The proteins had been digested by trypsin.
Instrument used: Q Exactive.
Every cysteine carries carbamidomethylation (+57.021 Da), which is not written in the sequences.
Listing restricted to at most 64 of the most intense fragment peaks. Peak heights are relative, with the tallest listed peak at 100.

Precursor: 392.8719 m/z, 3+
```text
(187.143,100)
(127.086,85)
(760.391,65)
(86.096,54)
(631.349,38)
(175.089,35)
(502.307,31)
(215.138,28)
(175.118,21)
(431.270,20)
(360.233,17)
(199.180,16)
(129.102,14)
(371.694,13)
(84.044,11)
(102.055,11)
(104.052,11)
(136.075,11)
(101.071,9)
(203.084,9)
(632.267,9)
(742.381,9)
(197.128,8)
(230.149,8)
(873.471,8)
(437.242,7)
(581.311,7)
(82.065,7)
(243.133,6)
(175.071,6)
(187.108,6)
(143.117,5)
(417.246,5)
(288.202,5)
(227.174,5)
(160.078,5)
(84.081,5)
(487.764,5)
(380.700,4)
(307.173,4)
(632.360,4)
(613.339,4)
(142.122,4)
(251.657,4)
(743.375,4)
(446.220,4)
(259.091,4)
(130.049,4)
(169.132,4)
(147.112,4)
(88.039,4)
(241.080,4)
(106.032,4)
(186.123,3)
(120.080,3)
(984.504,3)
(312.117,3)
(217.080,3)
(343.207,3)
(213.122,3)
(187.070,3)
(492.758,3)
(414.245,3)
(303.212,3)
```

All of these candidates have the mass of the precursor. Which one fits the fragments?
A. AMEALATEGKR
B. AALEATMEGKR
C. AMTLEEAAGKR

Answer C: AMTLEEAAGKR. Matched b and y ion counts: 5 for A, 3 for B and 13 for C.

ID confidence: near certain
Peak labels:
- 187.143: internal-TL-CO
- 760.391: y7
- 86.096: imm. L/I
- 631.349: y6
- 175.089: a2
- 502.307: y5
- 215.138: internal-TL
- 175.118: y1
- 431.270: y4
- 360.233: y3
- 371.694: y7-H2O++
- 84.044: imm. E-H2O
- 102.055: imm. E
- 104.052: imm. M
- 203.084: b2
- 742.381: y7-H2O
- 197.128: internal-TL-H2O
- 873.471: y8
- 437.242: y8++
- 243.133: internal-LE
- 84.081: imm. K-NH3
- 487.764: y9++
- 380.700: y7++
- 307.173: y6-H2O++
- 613.339: y6-H2O
- 251.657: y5++
- 259.091: internal-EE
- 241.080: internal-EE-H2O
- 186.123: internal-GK
- 343.207: y3-NH3
- 414.245: y4-NH3
- 303.212: y2